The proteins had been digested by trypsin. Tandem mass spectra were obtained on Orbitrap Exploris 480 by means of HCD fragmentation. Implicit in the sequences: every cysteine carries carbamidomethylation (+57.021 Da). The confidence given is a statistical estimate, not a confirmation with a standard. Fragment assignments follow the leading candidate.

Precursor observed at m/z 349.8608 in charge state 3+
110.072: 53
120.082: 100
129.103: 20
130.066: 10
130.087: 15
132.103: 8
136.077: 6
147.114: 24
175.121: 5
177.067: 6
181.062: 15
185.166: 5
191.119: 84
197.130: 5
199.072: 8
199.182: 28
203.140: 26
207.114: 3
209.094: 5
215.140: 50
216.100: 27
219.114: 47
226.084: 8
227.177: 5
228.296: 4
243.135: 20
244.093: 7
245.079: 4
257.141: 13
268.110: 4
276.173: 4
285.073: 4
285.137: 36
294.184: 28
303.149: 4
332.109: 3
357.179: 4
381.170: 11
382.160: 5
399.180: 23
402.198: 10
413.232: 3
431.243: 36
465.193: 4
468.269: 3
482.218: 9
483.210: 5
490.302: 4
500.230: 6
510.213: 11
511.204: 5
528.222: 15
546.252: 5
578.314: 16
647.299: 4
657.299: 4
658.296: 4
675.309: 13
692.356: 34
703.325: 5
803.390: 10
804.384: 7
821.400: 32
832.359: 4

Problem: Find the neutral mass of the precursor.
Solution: Result 1046.561 Da; calc: (m/z − 1.00728) × 3.

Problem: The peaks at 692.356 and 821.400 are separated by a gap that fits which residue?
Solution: The match is glutamate (E): gap 129.044, residue mass 129.043.

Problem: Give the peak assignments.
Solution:
147.114	y1
294.184	y2
431.243	y3
578.314	y4
692.356	y5
821.400	y6
227.177	b2
129.103	y1-18
130.087	y1-17
276.173	y2-18
413.232	y3-18
803.390	y6-18
402.198	y6-18(2+)
199.182	a2
357.179	LEN internal
399.180	NFH internal
528.222	ENFH internal
546.252	NFHF internal
110.072	imm(H)
120.082	imm(F)

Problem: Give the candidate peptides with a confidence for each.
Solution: ILENFHFK
Chance of being right: 0.99
Could also be: nothing close